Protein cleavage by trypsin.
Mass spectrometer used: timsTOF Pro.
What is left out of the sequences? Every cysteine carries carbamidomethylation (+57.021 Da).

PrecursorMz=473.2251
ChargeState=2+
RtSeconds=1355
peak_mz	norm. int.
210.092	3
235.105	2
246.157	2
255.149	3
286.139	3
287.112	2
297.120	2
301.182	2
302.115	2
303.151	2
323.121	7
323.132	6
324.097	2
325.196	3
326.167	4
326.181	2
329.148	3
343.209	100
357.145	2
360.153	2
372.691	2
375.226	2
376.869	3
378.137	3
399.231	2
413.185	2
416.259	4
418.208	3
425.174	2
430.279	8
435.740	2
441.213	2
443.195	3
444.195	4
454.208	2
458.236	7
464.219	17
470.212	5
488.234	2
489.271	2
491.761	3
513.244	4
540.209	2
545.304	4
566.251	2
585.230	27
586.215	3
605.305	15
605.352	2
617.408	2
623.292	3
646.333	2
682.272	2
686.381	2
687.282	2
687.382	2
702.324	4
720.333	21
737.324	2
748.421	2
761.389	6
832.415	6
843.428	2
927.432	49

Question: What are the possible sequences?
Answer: QPDFDPAR (very strong)

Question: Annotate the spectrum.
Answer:
246.157: y2
323.132: b3-H2O
325.196: y3-H2O
326.181: y3-NH3
343.209: y3
360.153: internal-PDF
441.213: y4-NH3
458.236: y4
464.219: precursor-H2O^2
585.230: b5-H2O
586.215: b5-NH3
605.305: y5
702.324: y6-H2O
720.333: y6

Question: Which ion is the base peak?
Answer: The peak at m/z 343.209 is y3: the last 3 residues (PAR), charge 1+.

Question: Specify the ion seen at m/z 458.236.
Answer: mz=458.236; ion=y4; description=the last 4 residues (DPAR), charge 1+

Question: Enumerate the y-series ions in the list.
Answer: y2, y3, y4, y5 and y6.